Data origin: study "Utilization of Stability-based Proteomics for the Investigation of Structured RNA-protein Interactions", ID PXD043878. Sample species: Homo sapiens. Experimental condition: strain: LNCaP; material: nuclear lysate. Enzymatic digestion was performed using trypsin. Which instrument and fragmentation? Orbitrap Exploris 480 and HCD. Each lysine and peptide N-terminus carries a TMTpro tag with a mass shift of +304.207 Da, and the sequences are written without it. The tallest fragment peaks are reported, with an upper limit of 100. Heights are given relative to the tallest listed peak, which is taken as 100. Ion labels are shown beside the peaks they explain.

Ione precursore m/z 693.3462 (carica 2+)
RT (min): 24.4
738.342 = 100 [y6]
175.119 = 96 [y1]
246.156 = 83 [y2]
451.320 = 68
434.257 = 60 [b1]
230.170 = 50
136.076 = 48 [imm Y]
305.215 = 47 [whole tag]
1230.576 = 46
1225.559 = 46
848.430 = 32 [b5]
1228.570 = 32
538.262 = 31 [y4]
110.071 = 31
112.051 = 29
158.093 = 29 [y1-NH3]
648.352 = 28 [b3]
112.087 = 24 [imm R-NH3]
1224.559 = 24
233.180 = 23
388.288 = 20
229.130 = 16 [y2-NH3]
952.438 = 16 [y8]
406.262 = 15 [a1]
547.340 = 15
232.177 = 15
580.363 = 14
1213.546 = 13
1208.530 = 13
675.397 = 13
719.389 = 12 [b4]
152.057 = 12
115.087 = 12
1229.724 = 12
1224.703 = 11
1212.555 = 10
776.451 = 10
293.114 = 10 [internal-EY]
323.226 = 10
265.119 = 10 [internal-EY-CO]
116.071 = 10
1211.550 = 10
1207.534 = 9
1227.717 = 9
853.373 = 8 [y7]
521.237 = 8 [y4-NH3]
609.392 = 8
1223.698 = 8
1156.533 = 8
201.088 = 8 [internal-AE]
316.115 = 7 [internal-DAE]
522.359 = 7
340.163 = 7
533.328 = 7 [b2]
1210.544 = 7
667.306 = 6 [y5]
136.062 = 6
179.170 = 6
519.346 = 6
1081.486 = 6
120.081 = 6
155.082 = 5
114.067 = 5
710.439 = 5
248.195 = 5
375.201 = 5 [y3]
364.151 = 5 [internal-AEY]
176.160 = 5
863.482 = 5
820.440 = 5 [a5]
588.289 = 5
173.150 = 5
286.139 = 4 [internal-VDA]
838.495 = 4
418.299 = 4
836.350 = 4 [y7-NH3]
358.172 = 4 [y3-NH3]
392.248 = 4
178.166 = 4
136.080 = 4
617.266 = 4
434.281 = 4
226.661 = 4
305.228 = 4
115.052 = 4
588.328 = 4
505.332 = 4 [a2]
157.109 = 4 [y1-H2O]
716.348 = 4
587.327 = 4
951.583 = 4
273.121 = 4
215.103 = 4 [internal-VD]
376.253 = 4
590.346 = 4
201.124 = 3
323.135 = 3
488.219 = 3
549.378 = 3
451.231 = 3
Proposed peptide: EVDAEYEAR
Conf.: 99%
Also possible: none
Calculated mass: 1384.6795 Da; Error: -1.2 ppm; Matched intensity: 49%; Protein match: ADP-ribosylation factor GTPase-activating protein 2 (ARFGAP2, Q8N6H7); Protein's organism: Homo sapiens; Residues whose order the peaks leave open: none